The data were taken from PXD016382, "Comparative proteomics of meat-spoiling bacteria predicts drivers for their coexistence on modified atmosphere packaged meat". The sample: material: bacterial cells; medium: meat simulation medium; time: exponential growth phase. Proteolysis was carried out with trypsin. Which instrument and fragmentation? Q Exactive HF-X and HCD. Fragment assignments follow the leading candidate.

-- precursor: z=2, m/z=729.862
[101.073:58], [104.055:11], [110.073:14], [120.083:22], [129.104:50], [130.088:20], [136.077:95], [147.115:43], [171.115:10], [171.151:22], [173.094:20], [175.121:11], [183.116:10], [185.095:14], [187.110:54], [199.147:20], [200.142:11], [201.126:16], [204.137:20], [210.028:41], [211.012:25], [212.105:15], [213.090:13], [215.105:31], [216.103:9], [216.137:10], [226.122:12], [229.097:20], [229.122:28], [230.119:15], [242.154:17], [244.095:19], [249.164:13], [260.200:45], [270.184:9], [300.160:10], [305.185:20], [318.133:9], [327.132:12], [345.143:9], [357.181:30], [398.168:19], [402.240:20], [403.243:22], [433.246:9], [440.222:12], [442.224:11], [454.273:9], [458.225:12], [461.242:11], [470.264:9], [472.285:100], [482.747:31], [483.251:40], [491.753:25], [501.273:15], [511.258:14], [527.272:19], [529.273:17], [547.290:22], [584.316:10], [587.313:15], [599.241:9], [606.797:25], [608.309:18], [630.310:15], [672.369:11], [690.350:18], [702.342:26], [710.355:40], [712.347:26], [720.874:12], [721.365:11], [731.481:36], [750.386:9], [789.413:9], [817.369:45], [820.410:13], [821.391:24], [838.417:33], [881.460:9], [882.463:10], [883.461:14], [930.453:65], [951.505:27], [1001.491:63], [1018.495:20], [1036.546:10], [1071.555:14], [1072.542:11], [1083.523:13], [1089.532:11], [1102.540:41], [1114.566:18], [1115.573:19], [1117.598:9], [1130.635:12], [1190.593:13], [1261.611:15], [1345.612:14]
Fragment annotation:
y1 +K: 147.115
y2 +L: 260.200
y4 +PD: 472.285
y5 +D: 587.313
y6 +D: 702.342
y7 +D: 817.369
y8 +L: 930.453
y9 +A: 1001.491
y10 +T: 1102.540
y12 +DQ: 1345.612
b2 +ID: 229.122
b3 +Q: 357.181
b4 +T: 458.225
b5 +A: 529.273
y1-H2O: 129.104
y1-NH3: 130.088
y4-H2O: 454.273
y11-H2O^2+: 606.797
b4-H2O: 440.222
b5-H2O: 511.258
a2: 201.126
ALD internal: 300.160
DQT-H2O internal: 327.132
DQT internal: 345.143
imm Q: 101.073
ID: IDQTALDDDPDLK, 99%
Modified residues: none
Chemical formula: C61H99N15O26
Explained intensity: 36%
Bond coverage: 11 of 12
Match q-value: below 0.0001
Observed mass: 1457.709 Da
Order not shown by the fragments: P10-D11
Another precursor seems to contribute: DVSKAPEATTAYLQYNQTGK/3 at m/z 729.04, with y2 204.137, b2 215.105, y3 305.185, y4 433.246, b5 501.273, y5 547.290, y6 710.355, y7 838.417, y8 951.505, y9 1114.566